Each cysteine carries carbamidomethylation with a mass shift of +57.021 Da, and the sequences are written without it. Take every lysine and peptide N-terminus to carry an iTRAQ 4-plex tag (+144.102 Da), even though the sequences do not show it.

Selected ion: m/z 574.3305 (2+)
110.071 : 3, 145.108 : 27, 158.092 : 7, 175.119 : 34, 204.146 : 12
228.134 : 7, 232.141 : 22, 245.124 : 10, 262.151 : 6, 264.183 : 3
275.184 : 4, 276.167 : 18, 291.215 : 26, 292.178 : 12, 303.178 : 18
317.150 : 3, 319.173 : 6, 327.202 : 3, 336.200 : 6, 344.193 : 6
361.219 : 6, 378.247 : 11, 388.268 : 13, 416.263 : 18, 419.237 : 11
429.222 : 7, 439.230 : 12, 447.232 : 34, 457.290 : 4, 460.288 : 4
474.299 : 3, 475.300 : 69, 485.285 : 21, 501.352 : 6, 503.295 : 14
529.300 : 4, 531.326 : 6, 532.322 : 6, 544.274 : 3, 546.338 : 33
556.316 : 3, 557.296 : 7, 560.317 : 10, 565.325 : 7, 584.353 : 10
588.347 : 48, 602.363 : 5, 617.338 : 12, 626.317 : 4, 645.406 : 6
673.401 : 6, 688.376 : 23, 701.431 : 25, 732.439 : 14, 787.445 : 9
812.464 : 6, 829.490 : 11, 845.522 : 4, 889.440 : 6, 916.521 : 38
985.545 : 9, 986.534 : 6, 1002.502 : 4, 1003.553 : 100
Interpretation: SSQIGAVVSR
Match probability: 99%
PTMs: only the fixed ones
Chemical formula: C45[13C]3H86N15[15N]O16
Calculated mass: 1146.6479 Da
Intensity explained: 45%
Bonds covered: 9 of 9
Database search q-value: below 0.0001
From protein: Pyridoxine-5'-phosphate oxidase (Pnpo, Q91XF0)
Residues the ladder does not order: none
Peak annotations:
110.071 : 3 n/a, 145.108 : 27 intact tag, 158.092 : 7 y1-17, 175.119 : 34 y1, 204.146 : 12 a1
228.134 : 7 int GAV, 232.141 : 22 b1, 245.124 : 10 y2-17, 262.151 : 6 y2, 264.183 : 3 n/a
275.184 : 4 n/a, 276.167 : 18 n/a, 291.215 : 26 n/a, 292.178 : 12 n/a, 303.178 : 18 n/a
317.150 : 3 n/a, 319.173 : 6 b2, 327.202 : 3 int GAVV, 336.200 : 6 n/a, 344.193 : 6 y3-17
361.219 : 6 y3, 378.247 : 11 n/a, 388.268 : 13 n/a, 416.263 : 18 n/a, 419.237 : 11 a3
429.222 : 7 b3-18, 439.230 : 12 n/a, 447.232 : 34 b3, 457.290 : 4 n/a, 460.288 : 4 y4
474.299 : 3 n/a, 475.300 : 69 n/a, 485.285 : 21 n/a, 501.352 : 6 n/a, 503.295 : 14 n/a
529.300 : 4 n/a, 531.326 : 6 y5, 532.322 : 6 a4, 544.274 : 3 n/a, 546.338 : 33 n/a
556.316 : 3 n/a, 557.296 : 7 n/a, 560.317 : 10 b4, 565.325 : 7 parent-18^2, 584.353 : 10 n/a
588.347 : 48 y6, 602.363 : 5 n/a, 617.338 : 12 b5, 626.317 : 4 n/a, 645.406 : 6 n/a
673.401 : 6 n/a, 688.376 : 23 b6, 701.431 : 25 y7, 732.439 : 14 n/a, 787.445 : 9 b7
812.464 : 6 y8-17, 829.490 : 11 y8, 845.522 : 4 n/a, 889.440 : 6 n/a, 916.521 : 38 y9
985.545 : 9 n/a, 986.534 : 6 n/a, 1002.502 : 4 n/a, 1003.553 : 100 n/a

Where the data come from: The biological source of the sample is Mus musculus. Experimental condition: material: sperm; itraq mix: Cmtm4 knockout and wild type. Digestion: trypsin. The spectra were recorded on Q Exactive.